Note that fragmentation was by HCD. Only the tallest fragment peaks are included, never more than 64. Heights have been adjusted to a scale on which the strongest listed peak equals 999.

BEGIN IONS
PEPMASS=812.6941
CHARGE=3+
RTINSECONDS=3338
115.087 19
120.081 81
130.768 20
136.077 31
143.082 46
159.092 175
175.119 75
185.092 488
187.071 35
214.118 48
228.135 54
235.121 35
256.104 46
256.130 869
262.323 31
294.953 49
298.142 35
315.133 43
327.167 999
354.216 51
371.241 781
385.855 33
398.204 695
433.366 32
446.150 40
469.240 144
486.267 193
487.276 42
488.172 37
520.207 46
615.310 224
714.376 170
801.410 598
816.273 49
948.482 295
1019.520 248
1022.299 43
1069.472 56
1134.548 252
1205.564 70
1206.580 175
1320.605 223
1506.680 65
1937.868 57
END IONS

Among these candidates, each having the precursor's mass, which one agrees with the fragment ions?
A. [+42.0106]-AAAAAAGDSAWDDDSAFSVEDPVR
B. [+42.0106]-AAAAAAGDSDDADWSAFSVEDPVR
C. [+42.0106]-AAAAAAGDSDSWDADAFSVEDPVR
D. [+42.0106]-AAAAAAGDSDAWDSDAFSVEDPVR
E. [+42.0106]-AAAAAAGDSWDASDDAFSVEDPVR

C.

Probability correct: 99%
Interpreted peaks:
ion	m/z
b4	327.167
b3	256.130
y3	371.241
b5	398.204
y7	801.410
b2	185.092
y8	948.482
y10	1134.548
y9	1019.520
y5	615.310
y12	1320.605
y4	486.267
imm W	159.092
y6	714.376
b6	469.240
imm F	120.081
y1	175.119
y13	1506.680
a3	228.135
y3-17	354.216
int. AAA	214.118
int. AA	143.082
int. AAGD	315.133
y4-17^2	235.121
int. DA	187.071
int. AA-28	115.087